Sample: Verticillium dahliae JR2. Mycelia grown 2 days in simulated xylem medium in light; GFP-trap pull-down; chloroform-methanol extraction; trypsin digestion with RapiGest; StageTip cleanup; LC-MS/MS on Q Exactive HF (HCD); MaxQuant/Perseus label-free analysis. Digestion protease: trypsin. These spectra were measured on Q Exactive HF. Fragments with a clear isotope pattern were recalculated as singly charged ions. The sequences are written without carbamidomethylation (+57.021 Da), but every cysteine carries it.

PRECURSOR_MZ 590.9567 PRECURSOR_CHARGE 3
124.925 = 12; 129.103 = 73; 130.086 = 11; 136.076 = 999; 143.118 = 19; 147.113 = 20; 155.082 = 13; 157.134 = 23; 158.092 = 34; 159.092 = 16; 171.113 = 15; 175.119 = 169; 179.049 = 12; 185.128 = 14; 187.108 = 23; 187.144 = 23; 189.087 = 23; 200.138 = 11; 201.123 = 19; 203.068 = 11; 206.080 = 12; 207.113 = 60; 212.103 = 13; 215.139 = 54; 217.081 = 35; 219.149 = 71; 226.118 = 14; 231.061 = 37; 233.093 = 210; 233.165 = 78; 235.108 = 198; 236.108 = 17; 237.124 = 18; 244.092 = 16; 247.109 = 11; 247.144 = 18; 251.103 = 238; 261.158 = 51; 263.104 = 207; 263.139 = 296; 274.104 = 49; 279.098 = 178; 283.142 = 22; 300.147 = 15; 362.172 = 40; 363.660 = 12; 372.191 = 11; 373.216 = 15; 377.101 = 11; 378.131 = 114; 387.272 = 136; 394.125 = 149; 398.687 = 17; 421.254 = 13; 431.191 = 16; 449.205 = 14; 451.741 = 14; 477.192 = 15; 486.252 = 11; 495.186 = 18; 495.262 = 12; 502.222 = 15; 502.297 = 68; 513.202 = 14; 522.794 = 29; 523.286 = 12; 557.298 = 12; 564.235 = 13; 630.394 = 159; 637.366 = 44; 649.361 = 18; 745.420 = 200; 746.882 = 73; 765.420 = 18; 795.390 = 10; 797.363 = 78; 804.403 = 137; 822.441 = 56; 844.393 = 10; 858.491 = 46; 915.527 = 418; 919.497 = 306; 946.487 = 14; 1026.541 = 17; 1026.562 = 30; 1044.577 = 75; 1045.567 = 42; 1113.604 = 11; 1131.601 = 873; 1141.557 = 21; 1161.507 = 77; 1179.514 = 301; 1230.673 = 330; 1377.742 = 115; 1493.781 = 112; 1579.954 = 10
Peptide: YDDFVSEGIDKDLVR
Estimated probability: 99%
Modified residues: none | Formula: C78H119N19O28 | Theoretical neutral mass: 1769.8472 Da | Precursor mass error: +0.6 ppm | Matched intensity: 69% | Bond coverage: 13 of 14 | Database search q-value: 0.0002 | Measured neutral mass: 1769.848 Da
What each peak is:
175.119 y1
387.272 y3
502.297 y4
630.394 y5
745.420 y6
373.216 y6(2+)
858.491 y7
915.527 y8
1044.577 y9
522.794 y9(2+)
1131.601 y10
1230.673 y11
1377.742 y12
746.882 y13(2+)
804.403 y14(2+)
279.098 b2
394.125 b3
158.092 y1-NH3
1026.562 y9-H2O
1113.604 y10-H2O
557.298 y10-H2O(2+)
795.390 y14-H2O(2+)
251.103 a2
143.118 internal-GI-CO
171.113 internal-GI
187.108 internal-VS
189.087 internal-SE-CO
203.068 internal-DD-CO
217.081 internal-SE
219.149 internal-FV-CO
231.061 internal-DD
235.108 internal-DF-CO
247.144 internal-FV
263.104 internal-DF
274.104 internal-SEG
362.172 internal-DFV
378.131 internal-DDF
449.205 internal-DFVS
136.076 Y immonium